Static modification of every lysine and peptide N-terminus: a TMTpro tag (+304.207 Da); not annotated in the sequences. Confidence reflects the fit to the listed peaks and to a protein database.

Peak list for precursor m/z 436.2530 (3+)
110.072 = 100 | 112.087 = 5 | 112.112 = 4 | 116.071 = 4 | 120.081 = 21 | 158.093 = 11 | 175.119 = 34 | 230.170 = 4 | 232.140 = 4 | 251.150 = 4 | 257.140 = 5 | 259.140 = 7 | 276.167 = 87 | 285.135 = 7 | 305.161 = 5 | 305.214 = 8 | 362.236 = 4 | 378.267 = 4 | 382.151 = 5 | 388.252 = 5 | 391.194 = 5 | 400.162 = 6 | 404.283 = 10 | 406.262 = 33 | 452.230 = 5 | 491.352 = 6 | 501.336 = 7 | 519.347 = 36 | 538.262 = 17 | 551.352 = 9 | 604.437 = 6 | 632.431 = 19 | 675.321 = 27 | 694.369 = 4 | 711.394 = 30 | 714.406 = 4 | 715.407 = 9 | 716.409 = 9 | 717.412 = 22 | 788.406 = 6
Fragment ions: 175.12 y(1) +R | 276.17 y(2) +T | 391.19 y(3) +D | 538.26 y(4) +F | 675.32 y(5) +H | 788.41 y(6) +L | 406.26 b(1) +T | 519.35 b(2) +L | 632.43 b(3) +L | 158.09 y(1)-NH3 | 259.14 y(2)-NH3 | 501.34 b(2)-H2O | 378.27 a(1) | 491.35 a(2) | 604.44 a(3) | 251.15 internal LH | 257.14 internal HF-CO | 285.14 internal HF | 400.16 internal HFD | 110.07 H immonium | 112.09 R-NH3 immonium | 120.08 F immonium | 305.21 whole tag
Assignment: TLLHFDTR
Est. probability: 99%
Modifications: only the fixed ones
Formula: C53[13C]7H96N14[15N]2O16
Calculated monoisotopic mass: 1305.7366 Da
Precursor error: +0.5 ppm
Intensity explained: 77%
Cleavages seen: 7 of 7
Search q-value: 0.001
Protein match: Vacuolar protein sorting-associated protein 8 homolog (VPS8, Q8N3P4)
Position in protein: 779-786
Order not shown by the fragments: none

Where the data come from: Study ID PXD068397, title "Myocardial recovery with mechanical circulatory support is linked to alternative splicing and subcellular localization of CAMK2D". Source species: Homo sapiens. Digested with trypsin. Measured on Q Exactive HF-X. These are deconvoluted peaks, so an ion of higher charge, the precursor included, can appear at its 1+ m/z.